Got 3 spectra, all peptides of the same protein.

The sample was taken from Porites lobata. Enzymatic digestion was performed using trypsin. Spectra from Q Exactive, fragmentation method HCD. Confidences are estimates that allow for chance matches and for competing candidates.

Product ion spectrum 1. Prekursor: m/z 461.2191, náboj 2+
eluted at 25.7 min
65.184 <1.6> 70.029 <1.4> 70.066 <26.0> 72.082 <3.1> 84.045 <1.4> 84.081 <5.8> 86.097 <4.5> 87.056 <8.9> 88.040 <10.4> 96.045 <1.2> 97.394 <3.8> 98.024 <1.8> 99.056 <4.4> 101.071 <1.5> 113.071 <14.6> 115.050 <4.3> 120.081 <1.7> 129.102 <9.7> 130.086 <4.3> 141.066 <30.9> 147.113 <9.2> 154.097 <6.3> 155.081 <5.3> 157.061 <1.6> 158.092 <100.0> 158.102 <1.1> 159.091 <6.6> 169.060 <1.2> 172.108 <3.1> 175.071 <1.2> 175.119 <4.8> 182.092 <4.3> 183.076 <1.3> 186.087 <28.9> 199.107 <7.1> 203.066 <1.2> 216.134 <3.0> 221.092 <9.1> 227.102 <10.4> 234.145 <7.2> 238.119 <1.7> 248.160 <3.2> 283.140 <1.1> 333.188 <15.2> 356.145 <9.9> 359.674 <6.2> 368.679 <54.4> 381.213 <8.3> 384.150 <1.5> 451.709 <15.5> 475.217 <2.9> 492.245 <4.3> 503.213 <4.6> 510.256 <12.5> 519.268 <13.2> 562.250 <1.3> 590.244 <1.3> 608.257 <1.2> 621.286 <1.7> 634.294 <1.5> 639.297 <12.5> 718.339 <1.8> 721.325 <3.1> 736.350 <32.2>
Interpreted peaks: y(1) at 147.113 | y(2) at 234.145 | y(3) at 381.213 | y(4) at 510.256 | y(5) at 639.297 | y(6) at 736.350 | y(6)^2+ at 368.679 | b(2) at 186.087 | b(3) at 283.140 | y(1)-18 at 129.102 | y(1)-17 at 130.086 | y(2)-18 at 216.134 | y(4)-18 at 492.245 | y(5)-18 at 621.286 | y(6)-18 at 718.339 | y(6)-18^2+ at 359.674 | b(2)-17 at 169.060 | a(1) at 87.056 | a(2) at 158.092 | internal PE-28 at 199.107 | internal PE at 227.102 | internal PEE at 356.145 | internal PEEF at 503.213 | internal PEEFS at 590.244 | imm. P at 70.066 | imm. E-18 at 84.045 | imm. K-17 at 84.081 | imm. F at 120.081
Peptide candidates:
#1 NAPEEFSK - 99%

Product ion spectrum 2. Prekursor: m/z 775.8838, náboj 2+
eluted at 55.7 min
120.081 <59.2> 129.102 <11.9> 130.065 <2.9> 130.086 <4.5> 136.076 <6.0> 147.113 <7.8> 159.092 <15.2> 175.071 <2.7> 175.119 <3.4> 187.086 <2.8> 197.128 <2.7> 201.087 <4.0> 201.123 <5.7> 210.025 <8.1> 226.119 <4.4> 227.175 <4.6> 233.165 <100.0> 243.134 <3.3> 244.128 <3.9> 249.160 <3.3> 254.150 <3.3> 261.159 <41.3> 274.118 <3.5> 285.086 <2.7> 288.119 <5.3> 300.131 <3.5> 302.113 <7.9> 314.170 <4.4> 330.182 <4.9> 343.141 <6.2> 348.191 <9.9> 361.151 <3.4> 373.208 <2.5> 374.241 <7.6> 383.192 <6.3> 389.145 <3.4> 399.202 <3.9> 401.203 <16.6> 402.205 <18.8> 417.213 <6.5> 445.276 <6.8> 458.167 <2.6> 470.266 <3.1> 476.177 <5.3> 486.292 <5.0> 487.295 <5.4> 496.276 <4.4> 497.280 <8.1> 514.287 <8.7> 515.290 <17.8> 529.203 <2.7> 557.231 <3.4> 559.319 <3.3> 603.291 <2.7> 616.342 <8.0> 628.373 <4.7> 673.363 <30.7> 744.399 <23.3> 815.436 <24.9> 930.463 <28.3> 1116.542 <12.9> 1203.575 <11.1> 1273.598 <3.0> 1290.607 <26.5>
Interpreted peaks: y(1) at 147.113 | y(3) at 374.241 | y(4) at 445.276 | y(5) at 559.319 | y(6) at 616.342 | y(7) at 673.363 | y(8) at 744.399 | y(9) at 815.436 | y(10) at 930.463 | y(11) at 1116.542 | y(12) at 1203.575 | b(2) at 261.159 | b(3) at 348.191 | b(13) at 1290.607 | y(1)-18 at 129.102 | y(1)-17 at 130.086 | y(2)-17 at 244.128 | b(3)-18 at 330.182 | b(4)-18 at 417.213 | b(5)-18 at 603.291 | a(2) at 233.165 | internal SS at 175.071 | internal IS at 201.123 | internal SW at 274.118 | internal AGGN at 300.131 | internal WD at 302.113 | internal SSW-18 at 343.141 | internal SSW at 361.151 | internal SWD at 389.145 | internal SSWD at 476.177 | imm. F at 120.081 | imm. W at 159.092
Peptide candidates:
#1 FISSWDAAGGNALNK - 99%

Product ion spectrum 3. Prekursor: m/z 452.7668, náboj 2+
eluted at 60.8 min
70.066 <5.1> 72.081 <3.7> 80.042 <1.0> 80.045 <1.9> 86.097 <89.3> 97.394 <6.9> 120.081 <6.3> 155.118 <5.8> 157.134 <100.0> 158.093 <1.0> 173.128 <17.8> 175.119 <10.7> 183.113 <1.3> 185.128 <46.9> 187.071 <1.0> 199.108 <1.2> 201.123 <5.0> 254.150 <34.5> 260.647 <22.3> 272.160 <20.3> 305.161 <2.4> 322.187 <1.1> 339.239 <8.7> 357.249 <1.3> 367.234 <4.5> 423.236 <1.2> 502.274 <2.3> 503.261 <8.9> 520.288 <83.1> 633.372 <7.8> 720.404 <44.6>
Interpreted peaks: y(1) at 175.119 | y(2) at 322.187 | y(3) at 423.236 | y(4) at 520.288 | y(4)^2+ at 260.647 | y(5) at 633.372 | y(6) at 720.404 | b(2) at 185.128 | b(3) at 272.160 | y(1)-17 at 158.093 | y(2)-17 at 305.161 | y(4)-18 at 502.274 | y(4)-17 at 503.261 | b(3)-18 at 254.150 | b(4)-18 at 367.234 | a(2) at 157.134 | internal LS-28 at 173.128 | internal LS-18 at 183.113 | internal PT at 199.108 | internal LS at 201.123 | imm. P at 70.066 | imm. L/I at 86.097 | imm. F at 120.081
Peptide candidates:
#1 ALSIPTFR - 99%

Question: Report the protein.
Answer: Uncharacterized protein (PLOB_00022855, A0ABN8NN24).

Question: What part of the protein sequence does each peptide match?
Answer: NAPEEFSK (22-29), ALSIPTFR (85-92), FISSWDAAGGNALNK (184-198).

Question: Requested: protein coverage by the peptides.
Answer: They cover 11% of the protein, 31 of its 284 residues.